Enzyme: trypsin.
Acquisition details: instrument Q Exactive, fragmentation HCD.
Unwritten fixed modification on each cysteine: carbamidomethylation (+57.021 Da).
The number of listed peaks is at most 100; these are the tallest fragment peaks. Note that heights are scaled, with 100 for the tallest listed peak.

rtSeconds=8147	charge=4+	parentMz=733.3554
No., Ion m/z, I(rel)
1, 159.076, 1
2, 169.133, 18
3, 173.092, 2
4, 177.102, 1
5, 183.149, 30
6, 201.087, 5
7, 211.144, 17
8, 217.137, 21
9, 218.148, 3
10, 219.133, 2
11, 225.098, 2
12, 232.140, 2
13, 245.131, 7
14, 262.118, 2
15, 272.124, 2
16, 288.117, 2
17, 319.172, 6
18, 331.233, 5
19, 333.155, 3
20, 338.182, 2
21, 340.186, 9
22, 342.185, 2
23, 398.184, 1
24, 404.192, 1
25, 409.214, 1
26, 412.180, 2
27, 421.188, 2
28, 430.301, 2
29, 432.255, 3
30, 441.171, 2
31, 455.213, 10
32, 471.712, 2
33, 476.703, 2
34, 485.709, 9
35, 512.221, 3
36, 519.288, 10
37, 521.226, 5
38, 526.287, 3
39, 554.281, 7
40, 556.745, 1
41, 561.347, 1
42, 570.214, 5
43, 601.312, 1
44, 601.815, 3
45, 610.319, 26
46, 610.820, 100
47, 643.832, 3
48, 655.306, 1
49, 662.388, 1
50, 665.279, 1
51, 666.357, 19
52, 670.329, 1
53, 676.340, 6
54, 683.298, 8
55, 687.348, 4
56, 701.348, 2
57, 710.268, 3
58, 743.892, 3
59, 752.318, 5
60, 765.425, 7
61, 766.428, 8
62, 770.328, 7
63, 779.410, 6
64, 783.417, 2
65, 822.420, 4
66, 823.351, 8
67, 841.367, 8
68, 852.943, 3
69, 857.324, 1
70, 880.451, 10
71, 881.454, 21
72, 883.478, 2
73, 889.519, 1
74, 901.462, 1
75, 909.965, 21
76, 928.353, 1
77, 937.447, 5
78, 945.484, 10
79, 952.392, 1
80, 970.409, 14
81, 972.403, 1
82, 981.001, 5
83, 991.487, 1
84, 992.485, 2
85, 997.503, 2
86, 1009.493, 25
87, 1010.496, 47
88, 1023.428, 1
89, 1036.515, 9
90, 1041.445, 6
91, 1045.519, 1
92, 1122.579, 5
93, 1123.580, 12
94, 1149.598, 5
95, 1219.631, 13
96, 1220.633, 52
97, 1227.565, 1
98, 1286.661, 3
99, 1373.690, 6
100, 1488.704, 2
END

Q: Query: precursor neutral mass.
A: 2929.392 Da, the result of (m/z minus 1.00728) times 4.

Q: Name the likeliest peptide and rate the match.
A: SSHEELSAEAAGGFAISHIVDCTMVLAK (very strong, 99%)

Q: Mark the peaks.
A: 909.965 is y17²⁺; 881.454 is y16²⁺; 970.409 is b9; 945.484 is y18²⁺; 1036.515 is y9; 485.709 is b9²⁺; 823.351 is b8-H2O; 683.298 is b6; 841.367 is b8; 770.328 is b7; 779.410 is y14²⁺; 1373.690 is y12; 1041.445 is b10; 752.318 is b7-H2O; 570.214 is b5; 331.233 is y3; 937.447 is y8; 1149.598 is y10; 981.001 is y19²⁺; 521.226 is b10²⁺; 822.420 is y7; 687.348 is y12²⁺; 333.155 is int(AGGF); 218.148 is y2; 852.943 is y15²⁺; 1286.661 is y11; 512.221 is b10-H2O²⁺; 743.892 is y13²⁺; 643.832 is y11²⁺; 412.180 is b8-H2O²⁺; 441.171 is b4; 476.703 is b9-H2O²⁺; 430.301 is y4; 421.188 is b8²⁺; 272.124 is int(AEA); 338.182 is int(ISH); 262.118 is int(GGF); 288.117 is int(SAE); 952.392 is b9-H2O; 1045.519 is y20²⁺; 662.388 is y6; 556.745 is b11²⁺; 1023.428 is b10-H2O; 655.306 is a6; 561.347 is y5